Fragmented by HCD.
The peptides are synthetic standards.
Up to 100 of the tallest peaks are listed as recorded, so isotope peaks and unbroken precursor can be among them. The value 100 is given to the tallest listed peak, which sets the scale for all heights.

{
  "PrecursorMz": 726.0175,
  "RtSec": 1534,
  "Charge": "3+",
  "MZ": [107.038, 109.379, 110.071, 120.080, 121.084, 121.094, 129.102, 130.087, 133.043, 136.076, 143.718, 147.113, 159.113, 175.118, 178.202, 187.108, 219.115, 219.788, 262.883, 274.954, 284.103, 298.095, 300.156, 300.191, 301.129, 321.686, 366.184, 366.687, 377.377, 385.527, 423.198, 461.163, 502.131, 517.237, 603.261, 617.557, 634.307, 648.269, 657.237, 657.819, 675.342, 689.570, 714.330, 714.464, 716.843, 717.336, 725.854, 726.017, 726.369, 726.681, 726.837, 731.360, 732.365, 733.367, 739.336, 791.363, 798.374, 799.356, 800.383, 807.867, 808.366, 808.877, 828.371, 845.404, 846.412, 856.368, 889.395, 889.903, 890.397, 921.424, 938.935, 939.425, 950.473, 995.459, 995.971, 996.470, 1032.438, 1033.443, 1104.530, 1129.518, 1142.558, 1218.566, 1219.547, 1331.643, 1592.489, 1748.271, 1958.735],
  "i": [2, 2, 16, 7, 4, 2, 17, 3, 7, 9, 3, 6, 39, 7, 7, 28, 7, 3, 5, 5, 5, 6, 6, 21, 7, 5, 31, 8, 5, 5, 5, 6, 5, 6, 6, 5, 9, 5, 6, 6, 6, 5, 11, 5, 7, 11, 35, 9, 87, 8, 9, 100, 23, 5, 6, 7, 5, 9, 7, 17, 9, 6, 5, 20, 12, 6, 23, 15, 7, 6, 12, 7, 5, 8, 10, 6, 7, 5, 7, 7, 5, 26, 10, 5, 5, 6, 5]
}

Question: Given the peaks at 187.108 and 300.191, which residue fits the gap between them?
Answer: Between the peaks lies a gap of 113.083, matching leucine or isoleucine (L/I), for which the residue mass is 113.084.

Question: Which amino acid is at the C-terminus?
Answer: Residue: lysine (K).

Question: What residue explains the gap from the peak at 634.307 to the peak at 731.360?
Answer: The separation is 97.053, consistent with proline (P) at residue mass 97.053.

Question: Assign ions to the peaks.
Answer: 147.113 y1 +K | 634.307 y5 | 731.360 y6 +P | 366.184 y6++ | 845.404 y7 +N | 739.336 y13++ | 807.867 y14++ +H | 889.395 y15++ +Y | 938.935 y16++ +V | 995.459 y17++ +L | 187.108 b2 +SV | 300.191 b3 +L | 1218.566 b11 | 1331.643 b12 +L | 129.102 y1-H2O | 130.087 y1-NH3 | 714.330 y6-NH3 | 828.371 y7-NH3 | 799.356 y14-NH3++ | 657.819 b12-NH3++ | 159.113 a2 | 726.017 precursor+++ | 298.095 internal HC[Carbamidomethyl] | 301.129 internal YH | 461.163 internal YHC[Carbamidomethyl] | 110.071 imm(H) | 133.043 imm(C(cam)) | 136.076 imm(Y) | 366.687 y6++ M+1 | 732.365 y6 M+1 | 733.367 y6 M+2 | 808.366 y14++ M+1 | 846.412 y7 M+1 | 889.903 y15++ M+1 | 890.397 y15++ M+2

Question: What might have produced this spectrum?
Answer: {"SVLVYHC[Carbamidomethyl]TSGNLNPC[Carbamidomethyl]NRGK": "99%"}

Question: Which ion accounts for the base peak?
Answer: At m/z 731.360: y6, corresponding to the last 6 residues (PCNRGK), charge 1+.

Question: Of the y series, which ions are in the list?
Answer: y1, y5, y6, y7, y13, y14, y15, y16 and y17.